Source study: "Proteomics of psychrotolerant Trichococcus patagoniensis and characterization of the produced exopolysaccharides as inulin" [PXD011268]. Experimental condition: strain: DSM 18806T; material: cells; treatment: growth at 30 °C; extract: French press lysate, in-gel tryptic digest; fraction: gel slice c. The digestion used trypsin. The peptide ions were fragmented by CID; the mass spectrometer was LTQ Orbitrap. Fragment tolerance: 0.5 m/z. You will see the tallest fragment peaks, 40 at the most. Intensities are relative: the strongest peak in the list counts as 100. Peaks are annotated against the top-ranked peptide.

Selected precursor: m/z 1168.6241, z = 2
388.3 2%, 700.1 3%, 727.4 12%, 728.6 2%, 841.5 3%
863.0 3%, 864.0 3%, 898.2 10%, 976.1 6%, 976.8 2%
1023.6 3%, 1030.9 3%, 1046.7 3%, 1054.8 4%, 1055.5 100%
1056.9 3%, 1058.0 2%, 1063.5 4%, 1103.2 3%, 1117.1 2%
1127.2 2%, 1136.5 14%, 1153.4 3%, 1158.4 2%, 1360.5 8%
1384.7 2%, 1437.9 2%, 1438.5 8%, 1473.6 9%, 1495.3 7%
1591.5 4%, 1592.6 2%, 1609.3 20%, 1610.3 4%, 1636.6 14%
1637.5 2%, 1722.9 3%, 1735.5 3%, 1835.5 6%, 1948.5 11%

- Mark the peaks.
  y3 = 388.3, b7 = 700.1, y6 = 727.4, y7 = 841.5, b8 = 863.0, y8 = 898.2, b9 = 976.1, y19^2+ = 1055.5, b10 = 1063.5, y10 = 1158.4, y12 = 1360.5, b13 = 1438.5, y13 = 1473.6, b14 = 1495.3, b15-H2O = 1591.5, y14 = 1636.6, y14 iso1 = 1637.5, y15 = 1735.5, b17 = 1835.5, b18 = 1948.5

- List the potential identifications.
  {"LLPGGYVYLSDM[Oxidation]LGNPEILQK": "99%"}

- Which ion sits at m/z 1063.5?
  The peak at m/z 1063.5 is b10: the first 10 residues (LLPGGYVYLS), charge 1+.

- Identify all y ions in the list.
  y3, y6, y7, y8, y10, y12, y13, y14, y15 and y19.

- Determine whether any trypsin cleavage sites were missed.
  Count: 0.